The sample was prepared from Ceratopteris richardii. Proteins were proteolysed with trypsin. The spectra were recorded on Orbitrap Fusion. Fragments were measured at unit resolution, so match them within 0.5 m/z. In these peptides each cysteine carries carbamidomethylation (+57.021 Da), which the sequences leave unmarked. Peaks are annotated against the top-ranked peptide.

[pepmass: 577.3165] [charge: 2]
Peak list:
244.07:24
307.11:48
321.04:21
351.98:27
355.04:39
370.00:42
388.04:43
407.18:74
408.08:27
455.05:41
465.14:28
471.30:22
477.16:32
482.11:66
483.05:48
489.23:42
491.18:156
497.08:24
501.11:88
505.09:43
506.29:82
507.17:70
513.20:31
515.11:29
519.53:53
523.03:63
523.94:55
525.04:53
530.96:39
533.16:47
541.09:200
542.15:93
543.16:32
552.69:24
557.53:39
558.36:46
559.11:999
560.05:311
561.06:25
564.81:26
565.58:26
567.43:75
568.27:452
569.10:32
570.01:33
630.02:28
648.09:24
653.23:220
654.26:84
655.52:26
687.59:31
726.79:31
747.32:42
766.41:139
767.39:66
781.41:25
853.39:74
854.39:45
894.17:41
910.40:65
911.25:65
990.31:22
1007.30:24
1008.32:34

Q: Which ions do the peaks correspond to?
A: 244.07 is b3+ | 370.00 is b5-H2O+ | 388.04 is b5+ | 407.18 is y3+ | 408.08 is y3+ isotope | 489.23 is y4-NH3+ | 491.18 is y9++ | 501.11 is b6+ | 506.29 is y4+ | 568.27 is precursor-H2O++ | 653.23 is y5+ | 654.26 is y5+ isotope | 747.32 is b8+ | 766.41 is y6+ | 767.39 is y6+ isotope | 853.39 is y7+ | 854.39 is y7+ isotope | 910.40 is y8+

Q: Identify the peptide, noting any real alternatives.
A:
#1 GDAGSIFVFLK - 99%

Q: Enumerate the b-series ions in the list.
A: b3, b5, b6 and b8.